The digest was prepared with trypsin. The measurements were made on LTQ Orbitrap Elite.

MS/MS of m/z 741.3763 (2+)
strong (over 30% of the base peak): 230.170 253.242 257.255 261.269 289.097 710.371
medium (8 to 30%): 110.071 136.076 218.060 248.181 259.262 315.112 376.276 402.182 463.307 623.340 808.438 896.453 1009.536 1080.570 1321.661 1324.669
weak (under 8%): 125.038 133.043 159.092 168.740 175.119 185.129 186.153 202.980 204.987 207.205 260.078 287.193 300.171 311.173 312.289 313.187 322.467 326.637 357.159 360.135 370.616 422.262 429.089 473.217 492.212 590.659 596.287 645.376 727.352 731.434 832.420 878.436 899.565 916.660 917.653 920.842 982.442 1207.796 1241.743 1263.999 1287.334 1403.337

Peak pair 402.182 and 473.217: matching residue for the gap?
The distance between the peaks is 71.035, which fits the residue mass of alanine (A), 71.037.

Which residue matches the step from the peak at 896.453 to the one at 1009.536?
Observed 113.083, residue mass 113.084, matched to leucine or isoleucine (L/I).

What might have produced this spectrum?
C[+57.0215]GALALWSC[+57.0215]SK[+229.1629] - almost certain, 99%

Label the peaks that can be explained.
a1 (133.043), W immonium (159.092), b2 (218.060), whole tag (230.170), b3 (289.097), GALA internal (313.187), y1 (376.276), b4 (402.182), y2 (463.307), b5 (473.217), y3 (623.340), y4 (710.371), y5-H2O (878.436), y5 (896.453), y6 (1009.536), y7 (1080.570)

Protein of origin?
U-box domain-containing protein (MGAL_10B000890, A0A8B6HT10), residues 631 to 641; number of other genes with the same peptide: 1.

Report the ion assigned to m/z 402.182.
You are looking at b4 at m/z 402.182, which corresponds to the first 4 residues (CGAL), charge 1+.

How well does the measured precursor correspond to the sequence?
The theoretical m/z is 741.3757, which gives an error of +0.7 ppm.

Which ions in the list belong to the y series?
y1, y2, y3, y4, y5, y6 and y7.